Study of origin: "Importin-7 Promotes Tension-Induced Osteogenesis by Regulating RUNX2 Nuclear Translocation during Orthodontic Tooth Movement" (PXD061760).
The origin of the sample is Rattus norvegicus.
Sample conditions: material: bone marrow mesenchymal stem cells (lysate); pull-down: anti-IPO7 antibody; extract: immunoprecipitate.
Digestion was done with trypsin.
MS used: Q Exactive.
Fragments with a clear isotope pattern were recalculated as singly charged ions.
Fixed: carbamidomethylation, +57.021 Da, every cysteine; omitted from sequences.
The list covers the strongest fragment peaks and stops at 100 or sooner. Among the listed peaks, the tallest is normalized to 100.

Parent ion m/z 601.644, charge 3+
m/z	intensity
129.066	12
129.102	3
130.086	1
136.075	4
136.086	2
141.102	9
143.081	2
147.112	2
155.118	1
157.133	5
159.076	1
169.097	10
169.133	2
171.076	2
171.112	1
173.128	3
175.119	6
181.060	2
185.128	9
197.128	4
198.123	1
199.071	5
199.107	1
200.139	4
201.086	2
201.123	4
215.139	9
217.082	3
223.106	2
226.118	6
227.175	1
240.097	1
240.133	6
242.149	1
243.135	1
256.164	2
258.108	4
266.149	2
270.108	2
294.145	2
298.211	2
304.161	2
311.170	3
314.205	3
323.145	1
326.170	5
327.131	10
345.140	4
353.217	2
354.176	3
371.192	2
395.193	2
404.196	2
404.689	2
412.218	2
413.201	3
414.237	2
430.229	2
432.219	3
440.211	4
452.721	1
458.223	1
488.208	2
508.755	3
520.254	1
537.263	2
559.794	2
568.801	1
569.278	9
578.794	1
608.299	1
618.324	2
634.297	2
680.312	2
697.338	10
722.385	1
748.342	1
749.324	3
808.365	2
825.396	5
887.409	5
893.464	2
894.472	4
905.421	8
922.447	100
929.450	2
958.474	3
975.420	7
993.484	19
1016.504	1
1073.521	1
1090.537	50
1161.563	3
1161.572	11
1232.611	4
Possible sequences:
* GAESILAAPAPQQHQER | 99%
Modifications: none
Elemental formula: C76H123N25O26
Share of listed intensity explained: 77%
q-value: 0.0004
Neutral mass: 1801.910 Da
Order not shown by the fragments: G1-A2
Matched peaks:
922.45	y(7)
1090.54	y(9)
993.48	y(8)
129.07	b(2)
1161.57	y(10)
169.10	internal AP
327.13	b(4)-H2O
697.34	y(5)
141.10	internal AP-CO
569.28	y(4)
185.13	internal LA
905.42	y(7)-NH3
240.13	internal AAP
175.12	y(1)
226.12	internal PQ
199.07	internal ES-H2O
825.40	y(6)
157.13	internal LA-CO
1232.61	y(11)
201.12	internal SI
258.11	b(3)
440.21	b(5)-H2O
345.14	b(4)
173.13	internal SI-CO
432.22	y(3)
311.17	internal AAPA
413.20	y(6)++
354.18	internal PQQ
217.08	internal ES
314.21	internal SIL
404.69	y(6)-NH3++
808.37	y(6)-NH3
266.15	internal PAP
430.23	a(5)
256.16	internal LAA
353.22	internal LAAP
537.26	y(9)-NH3++
304.16	y(2)
404.20	y(6)-H2O++
201.09	internal AE
298.21	internal ILA
143.08	internal AA
680.31	y(5)-NH3
608.30	y(11)-NH3++
227.18	internal IL
458.22	b(5)
240.10	b(3)-H2O
198.12	internal PQ-CO
452.72	y(7)-H2O++